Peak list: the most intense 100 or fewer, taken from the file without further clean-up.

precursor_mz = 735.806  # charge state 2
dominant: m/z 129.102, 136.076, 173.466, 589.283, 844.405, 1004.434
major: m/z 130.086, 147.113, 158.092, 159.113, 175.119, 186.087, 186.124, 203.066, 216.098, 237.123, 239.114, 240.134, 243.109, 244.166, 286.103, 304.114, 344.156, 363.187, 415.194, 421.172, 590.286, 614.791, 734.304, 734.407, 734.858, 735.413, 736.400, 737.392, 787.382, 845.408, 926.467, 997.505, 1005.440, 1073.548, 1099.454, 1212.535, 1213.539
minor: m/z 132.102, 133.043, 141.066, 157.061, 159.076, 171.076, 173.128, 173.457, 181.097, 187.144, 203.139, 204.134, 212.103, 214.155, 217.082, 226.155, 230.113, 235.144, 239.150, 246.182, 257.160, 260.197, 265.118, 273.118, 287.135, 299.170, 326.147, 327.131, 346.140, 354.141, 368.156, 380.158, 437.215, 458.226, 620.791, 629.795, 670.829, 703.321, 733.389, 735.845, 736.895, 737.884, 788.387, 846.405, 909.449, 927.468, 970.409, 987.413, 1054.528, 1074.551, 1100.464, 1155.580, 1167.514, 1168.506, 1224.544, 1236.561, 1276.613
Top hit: SDTYC(+57.02)GPTPESEK [confident]
PTMs: carbamidomethylation on C5
Chemical formula: C60H91N15O26S
Bond coverage: 8 of 12
Neutral mass: 1469.597 Da
Stretches of unproven order: S1-D2, P7-T8, P9-E10, S11-E12
Peak assignments: 147.113 [y1+], 363.187 [y3+], 589.283 [y5+], 787.382 [y7+], 844.405 [y8+], 1004.434 [y9+], 203.066 [b2+], 304.114 [b3+], 129.102 [y1-H2O+], 130.086 [y1-NH3+], 987.413 [y9-NH3+], 286.103 [b3-H2O+], 133.043 [Imm-C(cam)], 136.076 [Imm-Y], 590.286 [y5+ iso1], 788.387 [y7+ iso1], 845.408 [y8+ iso1], 846.405 [y8+ iso2], 1005.440 [y9+ iso1]

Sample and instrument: Fecal and culture pellets lysed in SDS/DTT with sonication, TCA/acetone precipitation, urea resolubilisation, iodoacetamide alkylation, FASP trypsin digestion, desalting; spike-in mixes analysed by nanoLC-MS/MS (XSelect CSH C18) on Orbitrap Fusion in DDA mode. Enzymatic digestion was performed using trypsin. MS instrument: Orbitrap Fusion | fragmentation: HCD.